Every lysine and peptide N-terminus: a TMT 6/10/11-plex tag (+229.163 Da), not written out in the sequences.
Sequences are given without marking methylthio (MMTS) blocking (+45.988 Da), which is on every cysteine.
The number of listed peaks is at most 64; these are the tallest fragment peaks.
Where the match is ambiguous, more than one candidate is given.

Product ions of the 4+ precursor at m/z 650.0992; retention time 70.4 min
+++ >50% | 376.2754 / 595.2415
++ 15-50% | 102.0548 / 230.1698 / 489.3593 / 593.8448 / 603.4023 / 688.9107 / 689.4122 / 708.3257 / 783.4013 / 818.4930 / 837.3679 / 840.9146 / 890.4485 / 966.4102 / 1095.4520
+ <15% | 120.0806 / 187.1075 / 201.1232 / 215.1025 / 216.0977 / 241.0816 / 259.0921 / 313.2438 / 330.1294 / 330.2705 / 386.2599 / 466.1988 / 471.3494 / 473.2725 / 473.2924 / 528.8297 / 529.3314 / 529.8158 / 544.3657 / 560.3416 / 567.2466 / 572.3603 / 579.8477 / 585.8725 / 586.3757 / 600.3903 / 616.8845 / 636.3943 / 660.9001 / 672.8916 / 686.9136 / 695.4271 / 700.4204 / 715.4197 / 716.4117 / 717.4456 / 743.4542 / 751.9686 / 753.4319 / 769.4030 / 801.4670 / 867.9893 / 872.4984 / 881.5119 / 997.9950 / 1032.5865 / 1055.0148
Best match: CSELEEELKN[+0.9840]VTNNLK
Confidence: 99%
Calculated mass: 2596.3697 Da
Share of listed intensity explained: 75%
Cleavages seen: 14 of 15
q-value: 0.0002
Observed mass: 2596.368 Da
Peaks accounted for: 376.28 -> y1; 595.24 -> b3; 708.33 -> b4; 230.17 -> whole tag; 837.37 -> b5; 840.91 -> b10(2+); 489.36 -> y2; 783.40 -> b9(2+); 603.40 -> y3; 966.41 -> b6; 890.45 -> b11(2+); 1095.45 -> b7; 102.05 -> immonium E; 818.49 -> y5; 586.38 -> y3-NH3; 801.47 -> y5-NH3; 717.45 -> y4; 695.43 -> y8(2+); 259.09 -> int(EE); 187.11 -> int(N[+0.9840]V-CO); 241.08 -> int(EE-H2O); 567.25 -> a3; 686.91 -> y8-NH3(2+); 216.10 -> int(TN); 700.42 -> y4-NH3; 473.29 -> int(KN[+0.9840]); 1055.01 -> b14(2+); 1032.59 -> y7; 872.50 -> y11-NH3(2+); 600.39 -> int(ELK); 471.35 -> y2-H2O; 715.42 -> int(ELKN[+0.9840]); 466.20 -> b2; 572.36 -> int(KN[+0.9840]V); 743.45 -> y9-NH3(2+); 751.97 -> y9(2+); 998.00 -> b13(2+); 215.10 -> int(N[+0.9840]V); 201.12 -> int(VT)

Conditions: The biological material was derived from Mus musculus. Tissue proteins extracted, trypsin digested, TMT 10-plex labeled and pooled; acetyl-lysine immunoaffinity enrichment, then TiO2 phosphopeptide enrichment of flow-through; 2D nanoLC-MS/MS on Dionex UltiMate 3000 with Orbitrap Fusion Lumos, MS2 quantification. Sample details: strain: C57BL/6J; material: quadriceps muscle; extract: TiO2 phosphopeptide enrichment (acetyl-lysine flow-through); sex: female; mixed groups: young, aged, aged + Corylin, pooled reference. The protein sample was treated with trypsin for digestion. Acquisition was done on Orbitrap Fusion Lumos.